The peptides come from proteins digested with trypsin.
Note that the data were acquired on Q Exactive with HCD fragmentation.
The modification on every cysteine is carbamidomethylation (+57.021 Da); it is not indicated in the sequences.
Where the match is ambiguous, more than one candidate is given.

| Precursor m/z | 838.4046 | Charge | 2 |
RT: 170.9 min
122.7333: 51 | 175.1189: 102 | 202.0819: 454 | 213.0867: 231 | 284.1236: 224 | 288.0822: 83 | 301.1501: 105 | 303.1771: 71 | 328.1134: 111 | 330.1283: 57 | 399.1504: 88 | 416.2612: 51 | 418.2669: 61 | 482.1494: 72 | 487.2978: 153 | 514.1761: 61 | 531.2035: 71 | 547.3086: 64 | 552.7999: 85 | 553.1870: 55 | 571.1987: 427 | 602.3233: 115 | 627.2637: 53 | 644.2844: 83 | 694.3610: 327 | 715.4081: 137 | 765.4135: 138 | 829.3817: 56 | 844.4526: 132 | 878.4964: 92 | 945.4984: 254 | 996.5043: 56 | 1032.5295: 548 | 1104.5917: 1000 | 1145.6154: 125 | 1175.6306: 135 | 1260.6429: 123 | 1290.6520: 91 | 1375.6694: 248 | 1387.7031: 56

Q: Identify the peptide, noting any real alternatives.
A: SNVDDLSTELDALQR (90%)

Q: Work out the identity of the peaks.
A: {"175.1189": "y1", "303.1771": "y2", "416.2612": "y3", "487.2978": "y4", "602.3233": "y5", "715.4081": "y6", "844.4526": "y7", "945.4984": "y8", "1032.5295": "y9", "1145.6154": "y10", "1260.6429": "y11", "1375.6694": "y12", "202.0819": "b2", "301.1501": "b3", "531.2035": "b5", "644.2844": "b6", "284.1236": "b3-NH3", "399.1504": "b4-NH3", "514.1761": "b5-NH3", "627.2637": "b6-NH3", "330.1283": "int VDD"}
Looks chimeric with: GDDPDAPELAFEASLK, charge 2, m/z 837.89; its peaks: b3 288.0822, y4 418.2669, y5 547.3086, b6 571.1987, y7 765.4135, y8 878.4964, y10 1104.5917, y11 1175.6306, y12 1290.6520, y13 1387.7031